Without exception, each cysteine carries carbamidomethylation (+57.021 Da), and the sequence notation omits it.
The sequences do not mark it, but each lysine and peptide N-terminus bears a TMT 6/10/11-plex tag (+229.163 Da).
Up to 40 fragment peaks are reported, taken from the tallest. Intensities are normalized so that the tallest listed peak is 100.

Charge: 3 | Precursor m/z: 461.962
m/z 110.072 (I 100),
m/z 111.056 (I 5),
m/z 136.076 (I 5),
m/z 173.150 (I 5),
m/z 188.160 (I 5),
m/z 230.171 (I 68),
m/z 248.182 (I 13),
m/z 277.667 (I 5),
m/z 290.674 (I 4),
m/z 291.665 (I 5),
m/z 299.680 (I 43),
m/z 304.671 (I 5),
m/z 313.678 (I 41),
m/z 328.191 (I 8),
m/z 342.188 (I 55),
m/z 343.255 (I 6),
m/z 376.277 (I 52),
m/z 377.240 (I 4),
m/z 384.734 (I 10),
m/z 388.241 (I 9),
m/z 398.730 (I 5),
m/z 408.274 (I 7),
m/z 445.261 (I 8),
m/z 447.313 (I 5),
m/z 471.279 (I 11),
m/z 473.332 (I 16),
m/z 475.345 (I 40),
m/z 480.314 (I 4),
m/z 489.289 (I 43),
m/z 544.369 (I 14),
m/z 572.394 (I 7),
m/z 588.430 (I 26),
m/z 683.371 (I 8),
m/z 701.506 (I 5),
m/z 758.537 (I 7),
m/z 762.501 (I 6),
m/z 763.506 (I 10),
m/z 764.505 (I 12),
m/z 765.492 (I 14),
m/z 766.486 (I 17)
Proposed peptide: TGTHGLLVK
Estimated confidence: 99%
Mods: only the fixed ones | Elemental formula: C57[13C]8H112N14[15N]2O16 | Protein: Alpha-2-macroglobulin (A2M, P01023) | Protein's organism: Homo sapiens | Measured neutral mass: 1382.864 Da | Residues the ladder does not order: T1-G2
Peak labels:
ion	m/z
H immonium	110.072
whole tag	230.171
b4-H2O++	304.671
b4++	313.678
b5++	342.188
y1+	376.277
b2+	388.241
b6++	398.730
b3-H2O+	471.279
y2+	475.345
b3+	489.289
y3+	588.430
b5+	683.371
y5+	758.537

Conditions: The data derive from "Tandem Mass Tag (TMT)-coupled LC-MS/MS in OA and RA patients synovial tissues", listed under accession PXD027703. The sample originates from Homo sapiens. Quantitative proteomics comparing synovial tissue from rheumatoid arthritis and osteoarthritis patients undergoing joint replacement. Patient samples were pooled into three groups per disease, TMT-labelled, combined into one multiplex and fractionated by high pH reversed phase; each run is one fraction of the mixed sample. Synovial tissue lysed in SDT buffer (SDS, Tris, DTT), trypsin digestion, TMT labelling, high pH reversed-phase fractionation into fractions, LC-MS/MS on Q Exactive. Sample conditions: run type: fraction series; material: synovial tissue; mixed groups: rheumatoid arthritis pools and osteoarthritis pools; extract: high pH reversed-phase peptide fraction. The sample was digested using trypsin. The measurements used Q Exactive as the mass spectrometer and HCD for fragmentation.